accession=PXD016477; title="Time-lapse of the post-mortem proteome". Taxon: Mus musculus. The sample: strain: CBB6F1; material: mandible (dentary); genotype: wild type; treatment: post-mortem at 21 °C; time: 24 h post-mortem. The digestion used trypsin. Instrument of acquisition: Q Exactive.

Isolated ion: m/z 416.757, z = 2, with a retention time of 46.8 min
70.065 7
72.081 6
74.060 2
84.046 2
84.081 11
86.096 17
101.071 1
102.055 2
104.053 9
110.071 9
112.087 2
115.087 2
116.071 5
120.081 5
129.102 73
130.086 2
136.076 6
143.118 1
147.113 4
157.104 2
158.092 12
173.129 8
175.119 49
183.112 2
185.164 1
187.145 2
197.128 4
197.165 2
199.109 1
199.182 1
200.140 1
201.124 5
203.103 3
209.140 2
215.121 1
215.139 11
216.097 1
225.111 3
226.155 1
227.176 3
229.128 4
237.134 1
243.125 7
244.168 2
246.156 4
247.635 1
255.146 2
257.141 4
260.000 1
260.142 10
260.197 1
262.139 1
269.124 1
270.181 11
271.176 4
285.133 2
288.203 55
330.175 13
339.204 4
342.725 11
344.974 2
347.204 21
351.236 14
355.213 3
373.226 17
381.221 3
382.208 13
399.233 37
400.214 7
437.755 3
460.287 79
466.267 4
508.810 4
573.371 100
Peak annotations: 573.371 [y5+] | 460.287 [y4+] | 175.119 [y1+] | 347.204 [y3+] | 86.096 [immonium L/I] | 373.226 [b3+] | 351.236 [y6++] | 330.175 [y3-NH3+] | 158.092 [y1-NH3+] | 342.725 [y6-NH3++] | 215.139 [internal LT] | 84.081 [immonium K-NH3] | 260.142 [b2+] | 104.053 [immonium M] | 197.128 [internal LT-H2O] | 229.128 [y2-NH3+] | 246.156 [y2+] | 355.213 [b3-H2O+] | 227.176 [internal LL] | 112.087 [immonium R-NH3] | 74.060 [immonium T] | 187.145 [internal LT-CO] | 199.182 [internal LL-CO]
Hits:
1. MKLLTAR: 0.99
Mods: none | Chemical formula: C36H69N11O9S | Matched intensity: 55% | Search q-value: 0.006 | Protein: Serine (or cysteine) peptidase inhibitor, clade A, member 3K (Serpina3k, A0A0R4J0I1) | Organism: Mus musculus | Observed mass: 831.499 Da | Residues the ladder does not order: none